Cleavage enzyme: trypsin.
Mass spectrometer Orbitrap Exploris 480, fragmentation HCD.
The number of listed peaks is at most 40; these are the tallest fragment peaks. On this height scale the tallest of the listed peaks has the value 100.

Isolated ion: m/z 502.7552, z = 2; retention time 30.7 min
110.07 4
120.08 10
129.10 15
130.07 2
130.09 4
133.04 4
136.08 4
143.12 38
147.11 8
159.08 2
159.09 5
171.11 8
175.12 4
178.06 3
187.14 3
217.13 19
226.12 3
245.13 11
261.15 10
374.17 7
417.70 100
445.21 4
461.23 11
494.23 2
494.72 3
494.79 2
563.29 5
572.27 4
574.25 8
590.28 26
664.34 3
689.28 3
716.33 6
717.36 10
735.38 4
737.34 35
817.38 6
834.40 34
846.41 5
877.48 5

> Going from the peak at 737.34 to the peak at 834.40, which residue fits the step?
Between the peaks lies a gap of 97.06, matching proline (P), for which the residue mass is 97.05.

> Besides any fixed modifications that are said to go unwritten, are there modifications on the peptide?
No, there is none to report.

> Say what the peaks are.
417.70	y7++
143.12	a2
737.34	y6
834.40	y7
590.28	y5
217.13	internal PF-CO
129.10	y1-H2O
461.23	y4
245.13	internal PF
261.15	y2
120.08	imm F
574.25	internal PFEAE
171.11	b2
147.11	y1
374.17	internal PFE
817.38	y7-NH3
130.09	y1-NH3
445.21	internal PFEA
572.27	y5-H2O

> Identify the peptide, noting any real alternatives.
{"GLPFEAENK": "99%"}

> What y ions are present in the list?
y1, y2, y4, y5, y6 and y7.

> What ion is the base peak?
m/z 417.70 is assigned as y7++, that is, the last 7 residues (PFEAENK), charge 2+.

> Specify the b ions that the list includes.
b2.